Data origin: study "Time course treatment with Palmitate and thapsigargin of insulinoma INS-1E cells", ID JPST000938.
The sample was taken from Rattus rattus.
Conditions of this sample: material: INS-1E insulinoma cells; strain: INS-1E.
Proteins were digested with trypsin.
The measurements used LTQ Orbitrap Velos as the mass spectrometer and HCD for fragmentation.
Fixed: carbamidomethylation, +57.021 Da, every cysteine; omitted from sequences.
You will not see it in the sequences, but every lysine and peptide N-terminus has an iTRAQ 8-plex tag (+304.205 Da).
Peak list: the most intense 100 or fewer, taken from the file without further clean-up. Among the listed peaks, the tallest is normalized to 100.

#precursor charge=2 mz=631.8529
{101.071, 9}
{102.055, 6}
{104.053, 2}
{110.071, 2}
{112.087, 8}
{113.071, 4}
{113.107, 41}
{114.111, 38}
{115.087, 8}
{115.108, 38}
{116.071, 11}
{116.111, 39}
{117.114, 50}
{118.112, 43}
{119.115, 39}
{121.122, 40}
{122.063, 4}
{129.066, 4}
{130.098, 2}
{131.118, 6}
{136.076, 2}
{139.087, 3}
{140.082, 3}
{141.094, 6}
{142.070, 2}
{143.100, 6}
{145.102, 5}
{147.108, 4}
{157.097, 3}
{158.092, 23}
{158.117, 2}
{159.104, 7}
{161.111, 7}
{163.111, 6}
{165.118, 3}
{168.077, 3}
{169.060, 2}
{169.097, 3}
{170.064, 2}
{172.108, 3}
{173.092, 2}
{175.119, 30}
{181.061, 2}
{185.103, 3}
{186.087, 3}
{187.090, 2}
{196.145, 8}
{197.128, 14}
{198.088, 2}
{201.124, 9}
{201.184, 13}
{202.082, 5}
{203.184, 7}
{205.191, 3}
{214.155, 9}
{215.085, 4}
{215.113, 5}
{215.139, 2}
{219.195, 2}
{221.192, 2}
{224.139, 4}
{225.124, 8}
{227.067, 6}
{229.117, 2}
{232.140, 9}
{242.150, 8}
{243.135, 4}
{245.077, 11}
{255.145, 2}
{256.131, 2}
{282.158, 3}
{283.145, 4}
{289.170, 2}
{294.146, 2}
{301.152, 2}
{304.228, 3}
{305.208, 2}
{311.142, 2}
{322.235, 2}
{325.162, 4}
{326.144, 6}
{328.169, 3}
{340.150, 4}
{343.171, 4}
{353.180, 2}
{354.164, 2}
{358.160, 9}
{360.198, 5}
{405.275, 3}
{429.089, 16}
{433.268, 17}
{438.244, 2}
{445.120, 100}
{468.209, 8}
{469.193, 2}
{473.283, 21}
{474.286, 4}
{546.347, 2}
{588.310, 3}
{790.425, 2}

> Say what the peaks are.
101.071 = imm. Q, 102.055 = imm. E, 112.087 = imm. R-NH3, 113.107 = tag reporter, 114.111 = tag reporter, 115.108 = tag reporter, 116.111 = tag reporter, 117.114 = tag reporter, 118.112 = tag reporter, 119.115 = tag reporter, 121.122 = tag reporter, 158.092 = y1-NH3, 175.119 = y1, 215.113 = y2-NH3, 232.140 = y2, 305.208 = tag ion, 340.150 = IED-H2O internal, 343.171 = y3-NH3, 358.160 = IED internal, 360.198 = y3, 405.275 = a1, 433.268 = b1, 473.283 = y4, 474.286 = y4 13C, 588.310 = y5, 790.425 = b4

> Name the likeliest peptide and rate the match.
QIEDLQGR (firm)

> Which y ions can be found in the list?
y1, y2, y3, y4 and y5.

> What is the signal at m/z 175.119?
m/z 175.119 represents y1, namely the last residue (R), charge 1+.

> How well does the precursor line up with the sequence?
The error is -1.6 ppm relative to the theoretical m/z of 631.8539.